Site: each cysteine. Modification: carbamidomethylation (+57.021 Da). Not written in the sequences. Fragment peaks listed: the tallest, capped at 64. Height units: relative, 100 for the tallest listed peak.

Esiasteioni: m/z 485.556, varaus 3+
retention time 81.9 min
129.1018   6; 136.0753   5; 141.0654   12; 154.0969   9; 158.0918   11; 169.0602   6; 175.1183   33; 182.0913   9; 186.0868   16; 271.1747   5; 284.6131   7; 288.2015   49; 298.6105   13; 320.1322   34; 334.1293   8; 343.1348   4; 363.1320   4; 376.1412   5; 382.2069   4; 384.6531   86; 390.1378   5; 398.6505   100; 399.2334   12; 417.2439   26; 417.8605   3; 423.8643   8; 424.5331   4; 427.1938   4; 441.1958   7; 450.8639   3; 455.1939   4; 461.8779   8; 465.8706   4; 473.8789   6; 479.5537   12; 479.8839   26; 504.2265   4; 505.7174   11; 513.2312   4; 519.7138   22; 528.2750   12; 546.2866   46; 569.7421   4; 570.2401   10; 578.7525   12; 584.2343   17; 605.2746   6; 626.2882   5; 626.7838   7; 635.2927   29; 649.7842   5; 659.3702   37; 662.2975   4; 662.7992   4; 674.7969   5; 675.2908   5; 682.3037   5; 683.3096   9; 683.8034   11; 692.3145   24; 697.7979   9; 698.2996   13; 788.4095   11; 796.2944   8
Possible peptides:
- ANLMQAEIEELR with a calcium ion in place of two protons (+37.947 Da) (unlocalised) (confidence 90%)
Source protein: Myosin-4 (Myh4, Q5SX39)
Species: Mus musculus
Observed mass: 1453.646 Da
Peaks accounted for: 158.0918 -> a_2+, 169.0602 -> b_2-NH3+, 175.1183 -> y_1+, 186.0868 -> b_2+, 271.1747 -> a_3+, 288.2015 -> y_2+, 399.2334 -> y_3-H2O+, 417.2439 -> y_3+, 423.8643 -> y_10+++, 461.8779 -> y_11+++, 479.5537 -> precursor-H2O+++, 479.8839 -> precursor-NH3+++, 504.2265 -> y_8-H2O++, 513.2312 -> y_8++, 528.2750 -> y_4-H2O+, 546.2866 -> y_4+, 569.7421 -> y_9-H2O++, 570.2401 -> y_9-NH3++, 578.7525 -> y_9++, 626.2882 -> y_10-H2O++, 626.7838 -> y_10-NH3++, 635.2927 -> y_10++, 659.3702 -> y_5+, 683.3096 -> y_11-H2O++, 683.8034 -> y_11-NH3++, 692.3145 -> y_11++, 796.2944 -> b_7+

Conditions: The sample was taken from Mus musculus. Digestion was done with trypsin. Precursors were fragmented using HCD; instrument: Q Exactive HF.